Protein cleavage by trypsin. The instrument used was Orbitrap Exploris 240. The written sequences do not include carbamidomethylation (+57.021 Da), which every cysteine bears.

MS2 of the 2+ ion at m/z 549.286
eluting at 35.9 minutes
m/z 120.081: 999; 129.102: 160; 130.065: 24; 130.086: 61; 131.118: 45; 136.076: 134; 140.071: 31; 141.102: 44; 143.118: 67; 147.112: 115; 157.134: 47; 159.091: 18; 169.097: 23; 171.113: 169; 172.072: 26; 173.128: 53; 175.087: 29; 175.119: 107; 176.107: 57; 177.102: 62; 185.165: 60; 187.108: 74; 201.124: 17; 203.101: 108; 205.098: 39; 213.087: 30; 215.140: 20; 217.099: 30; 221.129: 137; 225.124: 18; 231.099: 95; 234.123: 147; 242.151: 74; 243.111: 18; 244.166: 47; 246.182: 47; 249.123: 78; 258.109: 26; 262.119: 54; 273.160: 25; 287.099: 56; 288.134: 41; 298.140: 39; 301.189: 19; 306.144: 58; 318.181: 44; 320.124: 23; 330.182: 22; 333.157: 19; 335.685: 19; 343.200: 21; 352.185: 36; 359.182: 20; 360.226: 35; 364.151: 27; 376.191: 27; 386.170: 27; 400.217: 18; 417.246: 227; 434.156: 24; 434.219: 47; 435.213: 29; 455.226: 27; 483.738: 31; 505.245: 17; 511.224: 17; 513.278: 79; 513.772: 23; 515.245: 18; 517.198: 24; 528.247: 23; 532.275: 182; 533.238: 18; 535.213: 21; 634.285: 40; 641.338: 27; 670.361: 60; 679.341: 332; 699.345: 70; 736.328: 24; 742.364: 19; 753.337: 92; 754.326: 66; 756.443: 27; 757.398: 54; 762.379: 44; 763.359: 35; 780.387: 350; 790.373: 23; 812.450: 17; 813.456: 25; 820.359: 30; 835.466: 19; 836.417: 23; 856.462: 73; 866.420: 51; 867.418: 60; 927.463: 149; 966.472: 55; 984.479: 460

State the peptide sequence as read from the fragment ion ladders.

The neutral mass of the precursor (m/z 549.286, 2+) is 1096.557 Da.

y ions read from the C-terminal end; the starting point is water plus a proton (19.018):
y1 147.112: +128.094 = K
y2 246.182: +99.070 = V
y3 360.226: +114.044 = N
y4 417.246: +57.020 = G
y5 532.275: +115.029 = D
y6 679.341: +147.066 = F
y7 780.387: +101.046 = T
y8 927.463: +147.076 = F
y9 984.479: +57.016 = G
The last y ion falls 113.09 short of MH+, which corresponds to L/I

b series, read from the N-terminus, starting from a proton (1.007):
b2 171.113: +170.106 = a gap (could be A + V, or G + L/I, in either order)
b3 318.181: +147.068 = F

The matched peptide reads IGFTFDGNVK and has a calculated mass of 1096.555 Da. These steps cannot tell L from I.

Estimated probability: 99%
Identified fragments: 147.112 [y1] | 246.182 [y2] | 360.226 [y3] | 417.246 [y4] | 532.275 [y5] | 679.341 [y6] | 780.387 [y7] | 927.463 [y8] | 984.479 [y9] | 171.113 [b2] | 318.181 [b3] | 129.102 [y1-H2O] | 130.086 [y1-NH3] | 343.200 [y3-NH3] | 400.217 [y4-NH3] | 515.245 [y5-NH3] | 762.379 [y7-H2O] | 763.359 [y7-NH3] | 455.226 [y8-H2O++] | 966.472 [y9-H2O] | 483.738 [y9-H2O++] | 143.118 [a2] | 172.072 [int(GN)] | 177.102 [int(GF-CO)] | 205.098 [int(GF)] | 221.129 [int(FT-CO)] | 249.123 [int(FT)] | 287.099 [int(DGN)] | 288.134 [int(GFT-H2O)] | 306.144 [int(GFT)] | 320.124 [int(FDG)] | 364.151 [int(TFD)] | 386.170 [int(DGNV)] | 120.081 [imm F]